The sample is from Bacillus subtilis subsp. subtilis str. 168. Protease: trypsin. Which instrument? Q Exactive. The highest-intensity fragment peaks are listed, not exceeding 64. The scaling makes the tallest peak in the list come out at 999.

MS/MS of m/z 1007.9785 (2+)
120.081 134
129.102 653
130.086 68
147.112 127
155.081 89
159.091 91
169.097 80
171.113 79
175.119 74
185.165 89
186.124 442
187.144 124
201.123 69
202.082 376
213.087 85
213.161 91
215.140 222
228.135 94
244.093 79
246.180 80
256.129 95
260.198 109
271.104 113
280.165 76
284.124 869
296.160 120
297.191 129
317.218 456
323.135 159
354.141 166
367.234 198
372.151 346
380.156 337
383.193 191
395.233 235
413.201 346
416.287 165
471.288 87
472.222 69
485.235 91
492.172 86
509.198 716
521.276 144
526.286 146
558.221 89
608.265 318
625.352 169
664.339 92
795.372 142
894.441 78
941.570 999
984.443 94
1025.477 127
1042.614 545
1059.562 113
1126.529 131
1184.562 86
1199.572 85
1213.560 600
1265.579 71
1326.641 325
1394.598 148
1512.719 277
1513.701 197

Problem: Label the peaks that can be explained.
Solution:
- y1 +K, 147.112
- y2 +I, 260.198
- y6, 664.339
- y7 +M, 795.372
- y8 +V, 894.441
- y9 +M, 1025.477
- y10 +T, 1126.529
- y11 +S, 1213.560
- y12 +L, 1326.641
- y14 +DA, 1512.719
- b2 +NS, 202.082
- y1-H2O, 129.102
- y1-NH3, 130.086
- b3-H2O, 271.104
- b4-H2O, 372.151
- b5-H2O, 485.235

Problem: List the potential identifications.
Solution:
- NSSTIDALSTMVMEGSMIK [99%]

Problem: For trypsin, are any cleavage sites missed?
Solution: Missed sites: 0.